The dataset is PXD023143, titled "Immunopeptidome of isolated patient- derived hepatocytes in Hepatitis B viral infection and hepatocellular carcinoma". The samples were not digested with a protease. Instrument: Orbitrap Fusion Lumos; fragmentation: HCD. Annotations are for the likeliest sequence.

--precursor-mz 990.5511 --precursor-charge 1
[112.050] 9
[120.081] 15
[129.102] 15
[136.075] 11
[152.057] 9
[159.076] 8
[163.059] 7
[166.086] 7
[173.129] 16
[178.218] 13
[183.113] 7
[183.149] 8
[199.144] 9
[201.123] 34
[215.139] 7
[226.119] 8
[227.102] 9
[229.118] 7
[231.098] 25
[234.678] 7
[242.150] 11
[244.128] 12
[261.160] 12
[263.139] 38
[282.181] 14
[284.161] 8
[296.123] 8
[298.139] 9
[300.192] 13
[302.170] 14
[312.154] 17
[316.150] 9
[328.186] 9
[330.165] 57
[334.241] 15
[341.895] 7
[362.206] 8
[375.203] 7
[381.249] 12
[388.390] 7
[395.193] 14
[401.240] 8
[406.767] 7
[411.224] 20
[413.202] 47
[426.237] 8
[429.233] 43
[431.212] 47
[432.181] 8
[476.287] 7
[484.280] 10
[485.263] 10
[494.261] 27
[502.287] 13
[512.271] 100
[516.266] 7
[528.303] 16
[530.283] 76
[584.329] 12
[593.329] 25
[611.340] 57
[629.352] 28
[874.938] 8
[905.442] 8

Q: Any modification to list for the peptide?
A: No modifications to list.

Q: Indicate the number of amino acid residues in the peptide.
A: 9 amino acid residues.

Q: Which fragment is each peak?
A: 120.081 imm(F) | 166.086 y1 | 173.129 a2 | 199.144 internal VV | 201.123 b2 | 229.118 internal EV | 231.098 internal TE | 263.139 y2 | 302.170 b3 | 312.154 internal VTE-H2O | 328.186 internal EVV | 330.165 internal VTE | 362.206 y3 | 413.202 b4-H2O | 429.233 internal VTEV | 431.212 b4 | 502.287 a5 | 512.271 b5-H2O | 530.283 b5 | 611.340 b6-H2O | 629.352 b6

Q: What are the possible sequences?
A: TVTEVVVPF
Match confidence: 99%

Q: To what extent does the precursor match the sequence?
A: Theoretical m/z = 990.5506, thus error = +0.5 ppm.

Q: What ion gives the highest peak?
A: At m/z 512.271: b5-H2O, corresponding to the first 5 residues (TVTEV), charge 1+ after loss of water.

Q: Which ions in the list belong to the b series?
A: b2, b3, b4, b5 and b6.